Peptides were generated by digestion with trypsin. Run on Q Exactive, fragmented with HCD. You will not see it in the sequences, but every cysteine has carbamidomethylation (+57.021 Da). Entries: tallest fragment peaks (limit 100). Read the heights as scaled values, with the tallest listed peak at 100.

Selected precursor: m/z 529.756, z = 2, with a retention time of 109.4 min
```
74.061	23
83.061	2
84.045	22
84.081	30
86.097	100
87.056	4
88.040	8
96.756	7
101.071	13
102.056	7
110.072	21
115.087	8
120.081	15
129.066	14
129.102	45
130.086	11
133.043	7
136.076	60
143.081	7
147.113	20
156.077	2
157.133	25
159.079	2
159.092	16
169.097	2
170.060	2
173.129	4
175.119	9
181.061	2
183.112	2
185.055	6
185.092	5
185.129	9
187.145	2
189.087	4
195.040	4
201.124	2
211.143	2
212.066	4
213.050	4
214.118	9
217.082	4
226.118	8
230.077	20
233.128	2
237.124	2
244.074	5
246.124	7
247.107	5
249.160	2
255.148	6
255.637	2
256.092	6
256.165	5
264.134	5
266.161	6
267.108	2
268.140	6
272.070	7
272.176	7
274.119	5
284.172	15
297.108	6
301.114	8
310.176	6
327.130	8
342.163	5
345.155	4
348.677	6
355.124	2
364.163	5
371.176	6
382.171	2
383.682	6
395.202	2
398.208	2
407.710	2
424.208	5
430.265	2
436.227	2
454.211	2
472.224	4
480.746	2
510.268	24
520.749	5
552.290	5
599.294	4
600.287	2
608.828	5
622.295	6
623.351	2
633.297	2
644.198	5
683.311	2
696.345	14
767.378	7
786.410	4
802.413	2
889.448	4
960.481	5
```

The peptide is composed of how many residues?
The peptide is 8 residues long.

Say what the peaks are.
84.045 immonium Q-NH3, 87.056 immonium N, 101.071 a(1), 120.081 immonium F, 136.076 immonium Y, 175.119 y(1), 264.134 a(2), 274.119 b(2)-H2O, 345.155 b(3)-H2O, 348.677 y(5)++, 436.227 y(3), 520.749 p-H2O++, 599.294 y(4), 696.345 y(5), 767.378 y(6)

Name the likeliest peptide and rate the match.
QYAPYFNR
Match confidence: almost certain, 99%

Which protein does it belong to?
Methyltransferase type 11 domain-containing protein (TRIADDRAFT_60934, B3S9J8, Trichoplax adhaerens), residues 87 to 94; it is shared, with other genes numbering 1.

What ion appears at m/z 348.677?
The ion at m/z 348.677 is y(5)++, corresponding to the last 5 residues (PYFNR), charge 2+.

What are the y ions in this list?
y1, y3, y4, y5 and y6.